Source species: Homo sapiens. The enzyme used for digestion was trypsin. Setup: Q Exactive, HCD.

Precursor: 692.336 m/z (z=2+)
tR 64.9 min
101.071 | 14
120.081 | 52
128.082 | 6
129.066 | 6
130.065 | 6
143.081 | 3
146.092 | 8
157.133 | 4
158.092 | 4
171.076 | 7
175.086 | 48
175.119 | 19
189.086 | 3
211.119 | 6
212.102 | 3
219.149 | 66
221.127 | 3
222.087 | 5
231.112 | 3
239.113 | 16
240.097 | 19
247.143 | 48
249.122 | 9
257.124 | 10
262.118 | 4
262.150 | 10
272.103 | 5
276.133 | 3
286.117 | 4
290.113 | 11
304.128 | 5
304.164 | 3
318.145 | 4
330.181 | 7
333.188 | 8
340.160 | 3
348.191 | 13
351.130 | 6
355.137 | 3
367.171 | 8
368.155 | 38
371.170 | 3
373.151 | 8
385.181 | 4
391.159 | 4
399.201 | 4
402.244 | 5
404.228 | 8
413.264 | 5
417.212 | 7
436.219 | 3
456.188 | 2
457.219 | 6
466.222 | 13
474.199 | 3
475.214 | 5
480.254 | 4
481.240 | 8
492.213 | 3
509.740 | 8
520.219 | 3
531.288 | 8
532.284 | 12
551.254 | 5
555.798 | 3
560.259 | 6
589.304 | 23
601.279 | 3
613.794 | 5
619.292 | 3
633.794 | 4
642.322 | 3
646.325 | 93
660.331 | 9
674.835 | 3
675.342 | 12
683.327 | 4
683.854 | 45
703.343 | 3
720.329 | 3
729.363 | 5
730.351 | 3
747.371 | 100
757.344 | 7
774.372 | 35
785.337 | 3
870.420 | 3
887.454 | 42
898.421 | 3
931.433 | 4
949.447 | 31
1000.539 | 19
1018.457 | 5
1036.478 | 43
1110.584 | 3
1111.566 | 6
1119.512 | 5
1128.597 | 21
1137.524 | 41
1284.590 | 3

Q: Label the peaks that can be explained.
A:
y1 +R 175.119
y2 +S 262.150
y3 +A 333.188
y4 +A 404.228
y6 +GA 532.284
y7 +G 589.304
y8 +G 646.325
y9 +T 747.371
y10 +W[+15.9949] 949.447
y11 +S 1036.478
y12 +T 1137.524
y13 +F 1284.590
b2 +VF 247.143
b3 +T 348.191
y1-NH3 158.092
y9-H2O 729.363
y9-NH3 730.351
y10-H2O 931.433
y10-H2O^2 466.222
y11-H2O^2 509.740
y12-H2O 1119.512
y12-H2O^2 560.259
y13-H2O^2 633.794
b3-H2O 330.181
b4-H2O 417.212
b5-H2O 619.292
b6-H2O 720.329
a2 219.149
precursor-H2O^2 683.327
int. GA-CO 101.071
int. GA 129.066
int. AA 143.081
int. TS-H2O 171.076
int. TS 189.086
int. FT-CO 221.127
int. FT-H2O 231.112
int. FT 249.122
int. GGAA 257.124
int. SW[+15.9949]-CO 262.118
int. SW[+15.9949]-H2O 272.103
int. W[+15.9949]T-CO 276.133
int. W[+15.9949]T-H2O 286.117
int. SW[+15.9949] 290.113
int. W[+15.9949]T 304.128
int. TSW[+15.9949]-H2O 373.151
int. TSW[+15.9949] 391.159
imm F 120.081

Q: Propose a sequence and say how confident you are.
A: VFTSW[+15.9949]TGGGAAASR
Probability correct: 0.90

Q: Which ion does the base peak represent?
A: m/z 747.371 is labelled y9, which refers to the last 9 residues (TGGGAAASR), charge 1+.

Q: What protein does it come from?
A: Protease 1 (P15636, Achromobacter lyticus), residues 435 to 448.